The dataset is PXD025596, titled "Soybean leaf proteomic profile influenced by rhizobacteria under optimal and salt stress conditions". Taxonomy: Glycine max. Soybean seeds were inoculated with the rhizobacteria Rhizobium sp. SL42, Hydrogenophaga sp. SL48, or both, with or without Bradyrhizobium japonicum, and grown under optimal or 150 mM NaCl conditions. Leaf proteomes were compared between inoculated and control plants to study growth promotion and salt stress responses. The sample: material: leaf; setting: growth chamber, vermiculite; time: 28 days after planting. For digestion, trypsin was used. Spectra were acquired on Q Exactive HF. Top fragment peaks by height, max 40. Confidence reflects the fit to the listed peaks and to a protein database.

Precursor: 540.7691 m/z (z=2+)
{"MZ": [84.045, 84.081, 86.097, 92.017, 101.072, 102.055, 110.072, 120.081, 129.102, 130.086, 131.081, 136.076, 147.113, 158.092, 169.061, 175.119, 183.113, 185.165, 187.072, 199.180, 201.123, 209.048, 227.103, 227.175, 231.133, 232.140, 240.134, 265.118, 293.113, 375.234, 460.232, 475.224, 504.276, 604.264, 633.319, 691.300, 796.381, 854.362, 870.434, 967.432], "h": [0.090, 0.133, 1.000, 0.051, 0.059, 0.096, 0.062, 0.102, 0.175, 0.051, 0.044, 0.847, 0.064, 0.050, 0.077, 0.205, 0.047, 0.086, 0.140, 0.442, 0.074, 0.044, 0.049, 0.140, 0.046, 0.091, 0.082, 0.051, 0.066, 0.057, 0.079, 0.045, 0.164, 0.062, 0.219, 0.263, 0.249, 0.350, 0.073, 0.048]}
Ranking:
- LLYSENEGR (confidence 99%)
Mods: none
Theoretical neutral mass: 1079.5247 Da
Precursor error: -1.0 ppm
Bonds covered: 6 of 8
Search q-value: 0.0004
Source protein: Alpha-mannosidase (LOC100795651, I1N814)
Protein positions: 609-617
Species: Glycine max
Precursor neutral mass: 1079.524 Da
Order taken from the database: N6-E7
Peak annotations:
175.119  y(1) +R
232.140  y(2) +G
475.224  y(4) +NE
604.264  y(5) +E
691.300  y(6) +S
854.362  y(7) +Y
227.175  b(2) +LL
158.092  y(1)-NH3
199.180  a(2)
169.061  internal EG-H2O
187.072  internal EG
84.045  immonium E-H2O
86.097  immonium L/I
102.055  immonium E
136.076  immonium Y